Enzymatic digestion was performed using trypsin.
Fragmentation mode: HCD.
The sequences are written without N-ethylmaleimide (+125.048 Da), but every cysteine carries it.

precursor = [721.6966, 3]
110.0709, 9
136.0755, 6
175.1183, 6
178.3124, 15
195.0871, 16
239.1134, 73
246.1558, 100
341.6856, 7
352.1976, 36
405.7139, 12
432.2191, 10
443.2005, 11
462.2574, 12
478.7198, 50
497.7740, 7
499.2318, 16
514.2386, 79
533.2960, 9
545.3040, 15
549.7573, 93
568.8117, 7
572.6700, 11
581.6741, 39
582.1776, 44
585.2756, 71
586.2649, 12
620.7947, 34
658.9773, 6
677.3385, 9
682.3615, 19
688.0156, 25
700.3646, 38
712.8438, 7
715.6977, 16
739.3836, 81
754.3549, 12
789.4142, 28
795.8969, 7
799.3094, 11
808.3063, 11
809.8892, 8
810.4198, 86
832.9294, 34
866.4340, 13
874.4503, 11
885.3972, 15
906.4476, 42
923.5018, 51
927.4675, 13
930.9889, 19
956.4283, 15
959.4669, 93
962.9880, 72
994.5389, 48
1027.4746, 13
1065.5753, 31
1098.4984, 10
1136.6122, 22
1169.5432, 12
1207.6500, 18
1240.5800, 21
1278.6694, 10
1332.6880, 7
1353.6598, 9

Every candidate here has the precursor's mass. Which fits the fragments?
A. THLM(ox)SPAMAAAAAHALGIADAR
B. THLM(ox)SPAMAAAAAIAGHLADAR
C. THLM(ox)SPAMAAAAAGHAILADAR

Pick B, THLM(ox)SPAMAAAAAIAGHLADAR.

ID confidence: very high
Matched peaks: y1 = 175.1183, y2 = 246.1558, y4 = 432.2191, y5 = 545.3040, y6 = 682.3615, y6^2 = 341.6856, y7 = 739.3836, y8 = 810.4198, y8^2 = 405.7139, y9 = 923.5018, y9^2 = 462.2574, y10 = 994.5389, y10^2 = 497.7740, y11 = 1065.5753, y11^2 = 533.2960, y12 = 1136.6122, y12^2 = 568.8117, y13 = 1207.6500, y17^2 = 789.4142, y18^2 = 832.9294, y19^2 = 906.4476, y20^2 = 962.9880, y21^3 = 688.0156, b2 = 239.1134, b3 = 352.1976, b4 = 499.2318, b5 = 586.2649, b7 = 754.3549, b8 = 885.3972, b8^2 = 443.2005, b9 = 956.4283, b9^2 = 478.7198, b10 = 1027.4746, b10^2 = 514.2386, b11 = 1098.4984, b11^2 = 549.7573, b12 = 1169.5432, b12^2 = 585.2756, b13 = 1240.5800, b13^2 = 620.7947, b14 = 1353.6598, b14^2 = 677.3385, b17^2 = 809.8892, b18^2 = 866.4340, b20^2 = 959.4669, y19-CH4SO^2 = 874.4503, y20-CH4SO^2 = 930.9889, prec-CH4SO^3 = 700.3646, prec-H2O^3 = 715.6977, internal GH = 195.0871, imm. H = 110.0709